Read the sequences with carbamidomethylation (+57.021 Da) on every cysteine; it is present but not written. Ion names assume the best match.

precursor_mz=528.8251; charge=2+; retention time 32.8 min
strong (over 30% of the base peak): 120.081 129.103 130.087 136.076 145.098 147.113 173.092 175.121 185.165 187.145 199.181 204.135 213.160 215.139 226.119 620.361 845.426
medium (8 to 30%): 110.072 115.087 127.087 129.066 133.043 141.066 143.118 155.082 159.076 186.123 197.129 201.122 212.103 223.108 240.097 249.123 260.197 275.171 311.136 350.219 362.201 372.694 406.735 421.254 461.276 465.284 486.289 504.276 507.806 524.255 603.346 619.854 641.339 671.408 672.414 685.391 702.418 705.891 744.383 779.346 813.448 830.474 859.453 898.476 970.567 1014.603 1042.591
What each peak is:
mz,ion
147.11,y1 +K
260.20,y2 +L
461.28,y5 +SGG
702.42,y7 +QI
830.47,y8 +Q
129.10,y1-H2O
130.09,y1-NH3
685.39,y7-NH3
813.45,y8-NH3
406.74,y8-H2O++
465.28,b4-H2O
199.18,a2
Proposed peptides:
* LIQQISGGLK: very high, 99%
Molecular formula: C47H85N13O14
Calculated monoisotopic mass: 1055.6339 Da
Precursor error: +1.7 ppm
Matched intensity: 24%
Cleavages seen: 5 of 9
Species: Danio rerio

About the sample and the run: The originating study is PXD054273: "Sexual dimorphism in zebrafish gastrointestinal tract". Organism: Danio rerio. The digestion used trypsin. How were the spectra acquired? On Q Exactive HF, using HCD.